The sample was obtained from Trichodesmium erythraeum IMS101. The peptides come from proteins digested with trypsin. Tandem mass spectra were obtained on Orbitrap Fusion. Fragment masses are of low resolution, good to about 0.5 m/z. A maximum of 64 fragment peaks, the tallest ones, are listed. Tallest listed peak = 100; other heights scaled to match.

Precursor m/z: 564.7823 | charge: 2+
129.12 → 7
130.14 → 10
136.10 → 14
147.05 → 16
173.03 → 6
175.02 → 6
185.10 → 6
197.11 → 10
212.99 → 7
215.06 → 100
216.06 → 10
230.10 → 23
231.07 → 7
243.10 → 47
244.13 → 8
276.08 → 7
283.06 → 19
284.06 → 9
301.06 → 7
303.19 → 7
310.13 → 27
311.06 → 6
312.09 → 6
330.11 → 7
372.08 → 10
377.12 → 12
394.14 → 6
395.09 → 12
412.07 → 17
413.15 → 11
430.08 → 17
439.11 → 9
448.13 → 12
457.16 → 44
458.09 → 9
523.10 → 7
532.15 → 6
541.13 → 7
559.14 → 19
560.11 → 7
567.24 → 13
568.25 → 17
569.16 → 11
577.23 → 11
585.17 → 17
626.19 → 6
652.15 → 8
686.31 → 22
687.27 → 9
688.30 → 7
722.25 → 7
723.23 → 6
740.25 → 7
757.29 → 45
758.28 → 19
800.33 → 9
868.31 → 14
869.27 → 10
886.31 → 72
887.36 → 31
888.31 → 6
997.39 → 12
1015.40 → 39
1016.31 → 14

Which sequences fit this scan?
LEEATQFYK (prob. 0.99)

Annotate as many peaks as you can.
129.12 is y1-H2O, 136.10 is immonium Y, 147.05 is y1, 215.06 is a2, 243.10 is b2, 310.13 is y2, 372.08 is b3, 439.11 is y3-H2O, 457.16 is y3, 458.09 is y3 M+1, 567.24 is y4-H2O, 568.25 is y4-NH3, 585.17 is y4, 686.31 is y5, 687.27 is y5 M+1, 740.25 is y6-NH3, 757.29 is y6, 758.28 is y6 M+1, 868.31 is y7-H2O, 886.31 is y7, 887.36 is y7 M+1, 997.39 is y8-H2O, 1015.40 is y8, 1016.31 is y8 M+1